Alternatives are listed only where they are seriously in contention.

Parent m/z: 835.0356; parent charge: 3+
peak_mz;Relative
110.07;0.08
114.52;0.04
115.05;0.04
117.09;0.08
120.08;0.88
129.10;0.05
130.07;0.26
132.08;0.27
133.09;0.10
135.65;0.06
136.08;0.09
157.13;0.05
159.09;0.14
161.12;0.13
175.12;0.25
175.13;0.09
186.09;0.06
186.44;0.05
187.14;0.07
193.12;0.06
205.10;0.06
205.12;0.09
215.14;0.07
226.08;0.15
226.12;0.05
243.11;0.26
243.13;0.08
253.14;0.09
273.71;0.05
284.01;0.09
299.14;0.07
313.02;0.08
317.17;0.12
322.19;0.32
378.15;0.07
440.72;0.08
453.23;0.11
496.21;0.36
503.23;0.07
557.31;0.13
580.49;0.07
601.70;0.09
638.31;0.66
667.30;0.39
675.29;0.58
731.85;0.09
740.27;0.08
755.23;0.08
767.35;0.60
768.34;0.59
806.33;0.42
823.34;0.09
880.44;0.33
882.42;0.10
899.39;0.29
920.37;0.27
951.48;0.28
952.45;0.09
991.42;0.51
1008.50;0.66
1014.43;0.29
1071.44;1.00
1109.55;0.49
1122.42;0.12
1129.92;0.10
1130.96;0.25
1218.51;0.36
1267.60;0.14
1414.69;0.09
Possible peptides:
  (-17.03)-QKQC(+57.02)GSC(+57.02)WAFSATGALEGQMFR: 0.99
Mods: cyclisation to pyroglutamate on the N-terminus, carbamidomethylation on C4 and carbamidomethylation on C7; Share of listed intensity explained: 35%; Source protein: Cathepsin L2 (CTSV, O60911); Organism: Homo sapiens; Order taken from the database: Q1-A9, S11-A12, G18-Q19
Assigned peaks: 175.12 [y1], 322.19 [y2], 453.23 [y3], 638.31 [y5], 767.35 [y6], 880.44 [y7], 440.72 [y7 2+], 951.48 [y8], 1008.50 [y9], 1109.55 [y10], 1267.60 [y12], 1414.69 [y13], 120.08 [F immonium], 159.09 [W immonium]

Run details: Taxonomy: Homo sapiens. Fragmentation used: HCD.